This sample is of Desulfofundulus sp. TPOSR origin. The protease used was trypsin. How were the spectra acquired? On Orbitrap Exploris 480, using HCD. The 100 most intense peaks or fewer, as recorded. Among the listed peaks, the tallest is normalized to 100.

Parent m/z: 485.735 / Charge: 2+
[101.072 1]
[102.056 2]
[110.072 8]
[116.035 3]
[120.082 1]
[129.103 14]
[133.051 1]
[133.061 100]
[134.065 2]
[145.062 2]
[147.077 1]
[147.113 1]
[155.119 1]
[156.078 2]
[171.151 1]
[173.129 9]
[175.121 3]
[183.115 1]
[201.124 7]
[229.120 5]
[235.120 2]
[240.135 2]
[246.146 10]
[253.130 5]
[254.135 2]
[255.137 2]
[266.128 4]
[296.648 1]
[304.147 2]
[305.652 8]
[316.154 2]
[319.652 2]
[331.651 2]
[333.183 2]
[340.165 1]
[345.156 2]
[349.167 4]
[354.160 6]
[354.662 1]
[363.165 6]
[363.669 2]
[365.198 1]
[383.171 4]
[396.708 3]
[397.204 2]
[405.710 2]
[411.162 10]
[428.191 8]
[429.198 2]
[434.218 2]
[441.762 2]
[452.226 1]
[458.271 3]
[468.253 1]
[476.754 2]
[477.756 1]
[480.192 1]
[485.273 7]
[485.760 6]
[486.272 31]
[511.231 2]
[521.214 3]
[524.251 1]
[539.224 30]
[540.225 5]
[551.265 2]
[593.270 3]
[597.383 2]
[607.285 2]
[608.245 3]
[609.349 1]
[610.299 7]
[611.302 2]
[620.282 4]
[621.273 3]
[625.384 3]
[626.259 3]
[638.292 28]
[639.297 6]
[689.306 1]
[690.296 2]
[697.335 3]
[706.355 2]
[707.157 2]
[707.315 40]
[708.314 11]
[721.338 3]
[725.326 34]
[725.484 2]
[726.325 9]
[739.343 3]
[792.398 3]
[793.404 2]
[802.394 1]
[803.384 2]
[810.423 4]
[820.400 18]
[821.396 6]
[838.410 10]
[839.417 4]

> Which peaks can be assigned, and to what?
133.061  y1
707.315  b7-H2O
725.326  b7
539.224  b5
638.292  b6
820.400  b8-H2O
708.314  b7-H2O isotope
411.162  b4
246.146  y2
838.410  b8
173.129  internal-SL-CO
726.325  b7 isotope
110.072  imm. H
610.299  a6
201.124  internal-SL
821.396  b8-H2O isotope
639.297  b6 isotope
354.160  b7-H2O++
363.165  b7++
540.225  b5 isotope
229.120  y2-NH3
620.282  b6-H2O
839.417  b8 isotope
383.171  a4
266.128  internal-HQ
521.214  b5-H2O
116.035  y1-NH3
611.302  a6 isotope
134.065  y1 isotope
319.652  b6++
102.056  imm. E
511.231  a5
333.183  y3
145.062  b2
316.154  y3-NH3
363.669  b7++ isotope
101.072  imm. Q
183.115  internal-SL-H2O
354.662  b7-H2O++ isotope
452.226  internal-HQVS

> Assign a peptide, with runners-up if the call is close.
1) SGEHQVSLN, firm, 99%

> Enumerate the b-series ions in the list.
b2, b4, b5, b6, b7 and b8.

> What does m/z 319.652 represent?
What appears at m/z 319.652 is b6++, namely the first 6 residues (SGEHQV), charge 2+.